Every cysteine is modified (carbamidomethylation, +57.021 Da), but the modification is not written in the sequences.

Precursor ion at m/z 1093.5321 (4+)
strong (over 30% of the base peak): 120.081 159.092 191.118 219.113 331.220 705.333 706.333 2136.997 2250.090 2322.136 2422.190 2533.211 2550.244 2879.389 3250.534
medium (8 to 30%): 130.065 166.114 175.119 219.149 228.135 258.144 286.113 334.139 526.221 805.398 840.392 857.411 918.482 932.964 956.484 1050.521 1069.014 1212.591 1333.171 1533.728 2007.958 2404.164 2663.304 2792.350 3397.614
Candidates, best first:
1. AFINGNTGVVFGEWSEIQTAIEE[Methyl]NQSKIEDYVVENDRR (outside chance, 20%)
2. AFINGNTGVVFGEWSEIQTAIE[Methyl]ENQSKIEDYVVENDRR (outside chance, 15%)
These differ only in where the modification sits.
Neutral mass: 4370.099 Da
Marked peaks (best match):
- imm F, 120.08
- imm W, 159.09
- y2²⁺, 166.11
- y1, 175.12
- a2, 191.12
- b2, 219.11
- internal IN, 228.14
- internal TGV, 258.14
- internal NGN, 286.11
- y2, 331.22
- internal FGE, 334.14
- b9-NH3, 857.41
- y15²⁺, 932.96
- b10-NH3, 956.48
- y8, 1050.52
- y17²⁺, 1069.01
- y16, 2007.96
- y17, 2137.00
- y18, 2250.09
- y20-H2O, 2404.16
- y20, 2422.19
- y21-NH3, 2533.21
- y21, 2550.24
- y22, 2663.30
- y23, 2792.35
- y24, 2879.39

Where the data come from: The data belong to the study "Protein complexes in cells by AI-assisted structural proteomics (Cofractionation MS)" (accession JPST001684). The analysed material came from Bacillus subtilis subsp. subtilis str. 168. Protease for the digest: trypsin. Spectra were acquired on Q Exactive.